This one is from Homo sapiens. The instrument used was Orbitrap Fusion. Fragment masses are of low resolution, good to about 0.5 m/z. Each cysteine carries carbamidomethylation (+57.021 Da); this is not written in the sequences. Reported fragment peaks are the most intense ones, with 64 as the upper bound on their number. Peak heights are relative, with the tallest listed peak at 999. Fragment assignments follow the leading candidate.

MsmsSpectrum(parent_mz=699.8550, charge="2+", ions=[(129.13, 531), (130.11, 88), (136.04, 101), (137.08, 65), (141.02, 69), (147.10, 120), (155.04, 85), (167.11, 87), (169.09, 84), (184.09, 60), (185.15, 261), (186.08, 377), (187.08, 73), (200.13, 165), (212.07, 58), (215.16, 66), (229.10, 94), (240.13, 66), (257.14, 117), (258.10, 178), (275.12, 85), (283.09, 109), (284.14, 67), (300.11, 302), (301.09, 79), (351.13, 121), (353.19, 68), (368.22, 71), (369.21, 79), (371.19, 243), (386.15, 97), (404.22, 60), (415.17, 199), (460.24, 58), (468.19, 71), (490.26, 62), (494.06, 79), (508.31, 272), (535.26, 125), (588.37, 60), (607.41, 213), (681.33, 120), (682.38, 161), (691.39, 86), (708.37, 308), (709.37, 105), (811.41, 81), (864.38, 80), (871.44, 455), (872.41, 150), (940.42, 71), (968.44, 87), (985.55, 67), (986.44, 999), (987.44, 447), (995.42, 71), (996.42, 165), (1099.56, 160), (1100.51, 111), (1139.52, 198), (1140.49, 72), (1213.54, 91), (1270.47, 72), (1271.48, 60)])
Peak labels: 185.15 (y1 +R[Label:13C(6)15N(4)]) | 284.14 (y2 +V) | 371.19 (y3 +S) | 508.31 (y4 +H) | 708.37 (y6 +TV) | 871.44 (y7 +Y) | 986.44 (y8 +D) | 1099.56 (y9 +I) | 1213.54 (y10 +N) | 186.08 (b2 +AN) | 300.11 (b3 +N) | 167.11 (y1-H2O) | 353.19 (y3-H2O) | 490.26 (y4-H2O) | 968.44 (y8-H2O) | 169.09 (b2-NH3) | 283.09 (b3-NH3) | 607.41 (y5 or y10++) | 136.04 (imm(Y)) | 709.37 (y6 13C) | 872.41 (y7 13C) | 987.44 (y8 13C) | 1100.51 (y9 13C)
Putative IDs:
1. ANNIDYTVHSVR[Label:13C(6)15N(4)]: 99%
Chemical formula: C53[13C]6H93N15[15N]4O20
Calculated mass: 1397.6927 Da
Error: +2.0 ppm
Protein: Tripeptidyl-peptidase 2 (TPP2, P29144)
Protein's organism: Homo sapiens
Order taken from the database: A1-N2, T7-V8